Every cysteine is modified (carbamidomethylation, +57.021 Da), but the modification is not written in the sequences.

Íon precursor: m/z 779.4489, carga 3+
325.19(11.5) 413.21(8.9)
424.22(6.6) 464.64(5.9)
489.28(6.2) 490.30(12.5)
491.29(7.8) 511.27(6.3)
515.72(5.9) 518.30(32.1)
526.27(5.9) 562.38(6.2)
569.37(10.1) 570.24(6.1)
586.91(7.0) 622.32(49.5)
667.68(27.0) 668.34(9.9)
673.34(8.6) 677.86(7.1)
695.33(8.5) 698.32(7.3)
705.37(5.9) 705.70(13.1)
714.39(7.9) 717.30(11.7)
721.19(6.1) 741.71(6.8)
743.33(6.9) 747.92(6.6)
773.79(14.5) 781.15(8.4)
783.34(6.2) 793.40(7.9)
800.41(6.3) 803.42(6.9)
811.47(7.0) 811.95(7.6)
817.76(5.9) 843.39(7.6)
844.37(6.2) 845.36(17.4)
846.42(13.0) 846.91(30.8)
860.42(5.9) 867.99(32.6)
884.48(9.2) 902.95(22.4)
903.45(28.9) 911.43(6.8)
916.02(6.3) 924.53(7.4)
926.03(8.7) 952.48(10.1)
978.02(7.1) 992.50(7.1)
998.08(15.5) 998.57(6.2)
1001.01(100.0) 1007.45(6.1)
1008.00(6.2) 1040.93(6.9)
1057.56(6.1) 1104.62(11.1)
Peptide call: KNVFIIGATNRPDIIDPAILR
Match confidence: 70%
Observed mass: 2335.325 Da
Explained peaks:
y16(2+)	867.99
y18(2+)	998.08
parent-NH3(3+)	773.79
b3-NH3	325.19
y20(2+)	1104.62
y5	569.37
b16(2+)	884.48
y17(2+)	924.53
y15(2+)	811.47
y17-NH3(2+)	916.02
b4	489.28
b13-NH3(2+)	705.37

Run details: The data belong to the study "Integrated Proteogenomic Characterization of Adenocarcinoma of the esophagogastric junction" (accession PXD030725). Species sampled: Homo sapiens. Experimental condition: material: esophagogastric junction tissue. Proteins were cut into peptides with trypsin. Instrument: autoflex.